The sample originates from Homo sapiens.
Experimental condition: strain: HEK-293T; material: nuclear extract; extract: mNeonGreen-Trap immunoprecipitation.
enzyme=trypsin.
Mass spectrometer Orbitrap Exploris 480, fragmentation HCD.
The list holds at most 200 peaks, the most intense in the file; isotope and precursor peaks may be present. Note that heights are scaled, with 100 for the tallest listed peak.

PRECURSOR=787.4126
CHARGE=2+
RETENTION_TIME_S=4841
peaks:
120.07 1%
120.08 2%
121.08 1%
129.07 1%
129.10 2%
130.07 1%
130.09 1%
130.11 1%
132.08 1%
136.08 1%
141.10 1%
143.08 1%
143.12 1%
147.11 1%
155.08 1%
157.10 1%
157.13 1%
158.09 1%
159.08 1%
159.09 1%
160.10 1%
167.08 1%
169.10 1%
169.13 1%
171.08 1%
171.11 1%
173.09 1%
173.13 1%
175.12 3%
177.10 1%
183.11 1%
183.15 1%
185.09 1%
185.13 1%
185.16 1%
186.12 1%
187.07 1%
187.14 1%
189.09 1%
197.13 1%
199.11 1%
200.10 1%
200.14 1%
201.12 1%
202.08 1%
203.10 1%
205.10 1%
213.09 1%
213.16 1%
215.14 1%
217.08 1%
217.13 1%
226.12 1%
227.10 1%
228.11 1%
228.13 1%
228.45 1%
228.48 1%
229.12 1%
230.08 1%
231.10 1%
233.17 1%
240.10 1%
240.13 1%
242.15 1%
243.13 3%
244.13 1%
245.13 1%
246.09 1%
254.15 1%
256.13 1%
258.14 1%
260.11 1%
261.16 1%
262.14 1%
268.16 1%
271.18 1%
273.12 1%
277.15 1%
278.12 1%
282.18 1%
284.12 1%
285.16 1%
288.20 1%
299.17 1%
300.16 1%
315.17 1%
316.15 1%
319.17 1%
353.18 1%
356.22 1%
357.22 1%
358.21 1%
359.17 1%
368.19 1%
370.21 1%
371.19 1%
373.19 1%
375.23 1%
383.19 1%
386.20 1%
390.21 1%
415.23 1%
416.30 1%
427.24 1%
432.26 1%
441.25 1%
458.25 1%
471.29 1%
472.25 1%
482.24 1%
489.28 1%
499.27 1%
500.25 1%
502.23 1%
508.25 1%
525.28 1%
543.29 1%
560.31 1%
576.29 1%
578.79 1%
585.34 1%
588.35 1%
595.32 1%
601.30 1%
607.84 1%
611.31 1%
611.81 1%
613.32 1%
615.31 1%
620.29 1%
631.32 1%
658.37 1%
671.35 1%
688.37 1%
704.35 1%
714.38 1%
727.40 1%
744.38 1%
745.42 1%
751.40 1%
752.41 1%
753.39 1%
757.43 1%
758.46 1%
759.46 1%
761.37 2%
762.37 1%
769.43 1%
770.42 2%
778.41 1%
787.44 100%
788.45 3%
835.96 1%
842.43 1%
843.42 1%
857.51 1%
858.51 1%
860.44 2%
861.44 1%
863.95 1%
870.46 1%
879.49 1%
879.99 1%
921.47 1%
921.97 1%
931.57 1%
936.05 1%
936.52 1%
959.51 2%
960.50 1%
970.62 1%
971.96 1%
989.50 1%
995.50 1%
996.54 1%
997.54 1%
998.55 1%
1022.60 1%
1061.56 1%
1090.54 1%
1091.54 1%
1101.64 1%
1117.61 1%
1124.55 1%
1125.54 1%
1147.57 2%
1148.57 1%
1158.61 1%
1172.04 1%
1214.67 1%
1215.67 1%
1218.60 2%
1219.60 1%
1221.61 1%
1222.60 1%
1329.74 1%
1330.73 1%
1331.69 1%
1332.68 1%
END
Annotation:
158.09 y1-NH3
159.09 W immonium
160.10 W immonium iso1
175.12 y1
215.14 a2
242.15 internal IAG
243.13 b2
260.11 internal AGM
285.16 internal VGQ
319.17 y3
359.17 internal AGMV
371.19 internal EIAG
373.19 y4-NH3
390.21 y4
576.29 y5
615.31 b6
704.35 y6
714.38 b7
761.37 y7
762.37 y7 iso1
778.41 prec-H2O^2
842.43 y8-H2O
843.42 y8-NH3
860.44 y8
861.44 y8 iso1
959.51 y9
1090.54 y10
1147.57 y11
1148.57 y11 iso1
1218.60 y12
1219.60 y12 iso1
1331.69 y13
1332.68 y13 iso1
Interpretation: LEIAGMVVGQWAGSR
Reliability: almost certain, 99%
PTMs: none; Error: +1.5 ppm; Matched intensity: 15%; Cleavages seen: 12 of 14; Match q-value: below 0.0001; Protein match: Constitutive coactivator of PPAR-gamma-like protein 2 (FAM120C, Q9NX05); Position in protein: 958-972; Measured neutral mass: 1572.811 Da; Order taken from the database: L1-E2, G13-S14